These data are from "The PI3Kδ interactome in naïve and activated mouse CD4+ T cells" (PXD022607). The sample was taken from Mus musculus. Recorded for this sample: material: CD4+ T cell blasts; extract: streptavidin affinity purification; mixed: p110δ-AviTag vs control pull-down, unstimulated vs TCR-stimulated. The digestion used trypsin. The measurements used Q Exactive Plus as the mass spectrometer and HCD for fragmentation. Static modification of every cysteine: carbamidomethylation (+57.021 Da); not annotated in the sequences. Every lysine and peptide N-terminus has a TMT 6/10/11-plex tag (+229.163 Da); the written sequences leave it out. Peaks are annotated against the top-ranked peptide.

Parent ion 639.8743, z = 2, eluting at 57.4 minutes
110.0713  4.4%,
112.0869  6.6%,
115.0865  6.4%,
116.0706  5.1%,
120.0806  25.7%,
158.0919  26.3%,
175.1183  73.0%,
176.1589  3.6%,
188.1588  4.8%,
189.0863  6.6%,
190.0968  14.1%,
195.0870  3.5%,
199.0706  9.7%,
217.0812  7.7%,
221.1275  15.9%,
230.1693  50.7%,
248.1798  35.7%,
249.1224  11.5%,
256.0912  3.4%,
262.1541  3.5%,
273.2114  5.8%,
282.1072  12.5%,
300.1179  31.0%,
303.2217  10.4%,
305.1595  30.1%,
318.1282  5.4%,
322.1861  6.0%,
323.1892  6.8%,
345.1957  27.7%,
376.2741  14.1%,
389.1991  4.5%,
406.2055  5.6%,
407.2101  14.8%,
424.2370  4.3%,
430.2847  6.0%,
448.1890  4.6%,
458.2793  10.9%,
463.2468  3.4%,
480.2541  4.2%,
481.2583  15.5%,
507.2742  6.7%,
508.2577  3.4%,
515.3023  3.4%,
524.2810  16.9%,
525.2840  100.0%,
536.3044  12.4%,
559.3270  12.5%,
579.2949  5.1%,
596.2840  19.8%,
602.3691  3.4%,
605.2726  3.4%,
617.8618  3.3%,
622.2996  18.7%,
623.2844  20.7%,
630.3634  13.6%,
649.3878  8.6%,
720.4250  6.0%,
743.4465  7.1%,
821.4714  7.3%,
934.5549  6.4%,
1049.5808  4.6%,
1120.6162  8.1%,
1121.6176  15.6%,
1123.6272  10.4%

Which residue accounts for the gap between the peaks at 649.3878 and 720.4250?
With a residue mass of 71.0371, alanine (A) matches the gap of 71.0372.

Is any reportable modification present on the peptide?
No, nothing to report.

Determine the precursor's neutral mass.
1277.734 Da, obtained as 2 × (m/z − 1.00728).

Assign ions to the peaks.
230.1693: whole tag; 345.1957: b1; 376.2741: y1; 430.2847: a2; 458.2793: b2; 536.3044: y2; 559.3270: b3; 602.3691: a4; 630.3634: b4; 649.3878: y3; 720.4250: y4; 743.4465: b5; 821.4714: y5; 934.5549: y6

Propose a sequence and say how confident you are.
DLTALCK
Probability: 0.99
Not ruled out: none

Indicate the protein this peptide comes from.
Lysine-specific histone demethylase 1A (Kdm1a, Q6ZQ88), residues 487 to 493.

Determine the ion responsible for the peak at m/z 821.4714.
m/z: 821.4714 | Ion: y5 | Description: the last 5 residues (TALCK), charge 1+

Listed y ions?
y1, y2, y3, y4, y5 and y6.

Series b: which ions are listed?
b1, b2, b3, b4 and b5.